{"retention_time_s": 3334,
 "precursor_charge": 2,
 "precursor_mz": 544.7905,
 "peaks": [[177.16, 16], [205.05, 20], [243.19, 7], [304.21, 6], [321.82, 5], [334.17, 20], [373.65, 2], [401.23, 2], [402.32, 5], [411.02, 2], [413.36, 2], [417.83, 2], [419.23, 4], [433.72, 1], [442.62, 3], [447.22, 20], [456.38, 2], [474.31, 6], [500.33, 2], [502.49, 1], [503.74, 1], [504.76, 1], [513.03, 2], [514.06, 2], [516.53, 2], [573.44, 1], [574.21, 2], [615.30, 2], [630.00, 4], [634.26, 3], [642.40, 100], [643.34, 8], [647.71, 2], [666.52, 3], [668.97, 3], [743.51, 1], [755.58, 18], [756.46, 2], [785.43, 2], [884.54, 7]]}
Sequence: GFELPAGIER
ID confidence: confident, 99%
Modified residues: none
Monoisotopic mass: 1087.5662 Da
Error: +0.2 ppm
Explained intensity: 81%
Bond coverage: 6 of 9
Observed mass: 1087.566 Da
Matched peaks: y2+ at 304.21, y4+ at 474.31, y6+ at 642.40, y6++ at 321.82, y7+ at 755.58, y8+ at 884.54, y9++ at 516.53, b2+ at 205.05, b3+ at 334.17, b4+ at 447.22, b6+ at 615.30, b8+ at 785.43, a2+ at 177.16, a4+ at 419.23, y6+ 13C at 643.34, y7+ 13C at 756.46

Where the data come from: organism=Sus scrofa domesticus. The sample: strain: Pietrain; material: epididymal spermatozoa; health: mature fertile; fraction: gel band 14; extract: SDS extraction, SDS-PAGE in-gel tryptic digest. The enzyme used for digestion was trypsin. Instrument: LTQ Orbitrap Velos; fragmentation: CID. Fragment m/z values are accurate only to about 0.5.